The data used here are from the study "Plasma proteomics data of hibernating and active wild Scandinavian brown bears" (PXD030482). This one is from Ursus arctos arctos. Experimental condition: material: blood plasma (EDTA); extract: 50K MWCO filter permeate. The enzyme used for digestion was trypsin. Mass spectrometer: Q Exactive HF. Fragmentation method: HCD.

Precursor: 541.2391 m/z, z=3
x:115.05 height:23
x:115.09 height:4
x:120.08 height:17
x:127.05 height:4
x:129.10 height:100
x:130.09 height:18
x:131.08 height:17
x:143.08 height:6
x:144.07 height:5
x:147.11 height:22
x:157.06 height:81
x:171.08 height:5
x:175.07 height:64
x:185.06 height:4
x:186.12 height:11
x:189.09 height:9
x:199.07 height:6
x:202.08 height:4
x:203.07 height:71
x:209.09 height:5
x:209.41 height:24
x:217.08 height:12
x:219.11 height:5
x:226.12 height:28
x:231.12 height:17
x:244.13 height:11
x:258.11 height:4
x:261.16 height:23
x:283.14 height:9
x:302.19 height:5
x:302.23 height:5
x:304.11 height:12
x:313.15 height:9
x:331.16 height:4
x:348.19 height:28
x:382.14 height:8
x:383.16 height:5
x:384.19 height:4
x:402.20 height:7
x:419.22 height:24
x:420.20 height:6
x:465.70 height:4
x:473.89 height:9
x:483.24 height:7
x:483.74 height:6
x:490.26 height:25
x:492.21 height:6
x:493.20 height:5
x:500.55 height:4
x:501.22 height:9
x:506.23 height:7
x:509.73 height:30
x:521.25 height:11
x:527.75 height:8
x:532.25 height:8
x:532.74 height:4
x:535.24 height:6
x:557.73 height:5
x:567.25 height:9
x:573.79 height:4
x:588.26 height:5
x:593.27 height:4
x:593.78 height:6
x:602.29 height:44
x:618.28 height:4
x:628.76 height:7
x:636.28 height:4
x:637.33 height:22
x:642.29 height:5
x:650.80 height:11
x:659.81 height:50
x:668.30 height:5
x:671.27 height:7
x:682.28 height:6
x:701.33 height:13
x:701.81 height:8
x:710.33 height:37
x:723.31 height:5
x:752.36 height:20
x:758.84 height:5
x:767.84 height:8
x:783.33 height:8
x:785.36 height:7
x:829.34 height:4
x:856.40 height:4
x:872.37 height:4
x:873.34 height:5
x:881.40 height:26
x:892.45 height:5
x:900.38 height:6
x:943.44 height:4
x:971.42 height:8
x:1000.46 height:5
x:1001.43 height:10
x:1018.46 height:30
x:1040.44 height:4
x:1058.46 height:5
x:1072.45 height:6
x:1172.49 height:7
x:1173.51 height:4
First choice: SDTN[+0.9840]GKHEDFAASNK
Confidence: confident
Mods: deamidation on N4 | Molecular formula: C66H100N20O28 | Calculated mass: 1620.7016 Da | Error: -3.8 ppm | Intensity explained: 67% | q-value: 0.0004 | Observed mass: 1620.695 Da | Order taken from the database: none
Fragment ions: [(115.09, "int(AA-CO)"), (120.08, "immonium F"), (129.10, "y1-H2O"), (130.09, "y1-NH3"), (131.08, "y2++"), (143.08, "int(AA)"), (147.11, "y1"), (175.07, "a2"), (185.06, "b2-H2O"), (186.12, "int(GK)"), (189.09, "int(DT-CO)"), (199.07, "int(DT-H2O)"), (202.08, "int(SN)"), (203.07, "b2"), (217.08, "int(DT)"), (219.11, "int(FA)"), (244.13, "y2-NH3"), (261.16, "y2"), (304.11, "b3"), (331.16, "y3-NH3"), (348.19, "y3"), (382.14, "int(HED)"), (402.20, "y4-NH3"), (419.22, "y4"), (473.89, "y13+++"), (490.26, "y5"), (493.20, "b9++"), (501.22, "y9-NH3++"), (509.73, "y9++"), (535.24, "precursor-H2O+++"), (557.73, "b10-H2O++"), (573.79, "y10++"), (593.78, "y11-NH3++"), (602.29, "y11++"), (628.76, "b12-H2O++"), (637.33, "y6"), (650.80, "y12-H2O++"), (659.81, "y12++"), (701.33, "y13-H2O++"), (701.81, "y13-NH3++"), (710.33, "y13++"), (723.31, "b7-H2O"), (752.36, "y7"), (758.84, "y14-H2O++"), (767.84, "y14++"), (881.40, "y8"), (1000.46, "y9-H2O"), (1001.43, "y9-NH3"), (1018.46, "y9")]